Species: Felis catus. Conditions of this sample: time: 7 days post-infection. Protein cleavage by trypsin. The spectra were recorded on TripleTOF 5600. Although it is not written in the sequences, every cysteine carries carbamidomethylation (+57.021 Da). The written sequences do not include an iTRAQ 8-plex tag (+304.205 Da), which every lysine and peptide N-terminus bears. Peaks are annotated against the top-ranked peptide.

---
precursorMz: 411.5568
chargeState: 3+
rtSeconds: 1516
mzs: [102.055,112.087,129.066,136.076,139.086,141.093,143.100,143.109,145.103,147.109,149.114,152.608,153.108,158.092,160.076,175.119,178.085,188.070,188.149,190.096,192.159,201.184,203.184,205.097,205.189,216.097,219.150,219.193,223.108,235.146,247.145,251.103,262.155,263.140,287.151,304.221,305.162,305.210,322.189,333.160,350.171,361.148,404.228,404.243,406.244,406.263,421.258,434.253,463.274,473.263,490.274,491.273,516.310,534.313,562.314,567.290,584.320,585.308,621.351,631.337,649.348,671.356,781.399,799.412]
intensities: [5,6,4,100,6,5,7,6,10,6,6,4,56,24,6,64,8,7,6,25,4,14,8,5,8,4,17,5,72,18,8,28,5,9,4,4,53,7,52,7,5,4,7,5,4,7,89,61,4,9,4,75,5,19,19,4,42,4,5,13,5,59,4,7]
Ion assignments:
immonium E 102.055
immonium R-NH3 112.087
internal GA 129.066
immonium Y 136.076
y1-NH3 158.092
y1 175.119
internal GAS 216.097
internal VF-CO 219.150
internal SY-CO 223.108
internal YV-CO 235.146
internal VF 247.145
internal SY 251.103
internal YV 263.140
y2-NH3 305.162
y2 322.189
internal SYV 350.171
y3-NH3 404.228
a1 406.263
y3 421.258
b1 434.253
b2-H2O 473.263
b2 491.273
a3 534.313
b3 562.314
y4-NH3 567.290
y4 584.320
a4 621.351
b4-H2O 631.337
b4 649.348
y5 671.356
y7-H2O 781.399
y7 799.412
Candidate peptides:
* EGASYVFR, very high, 99%
Chemical formula: C49[13C]7H85N14[15N]O16; Mass error: -1.5 ppm; Intensity explained: 78%; Bonds covered: 7 of 7; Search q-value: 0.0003; From protein: Myomesin 1 (MYOM1, A0ABI7WGJ8); Position in protein: 1116-1123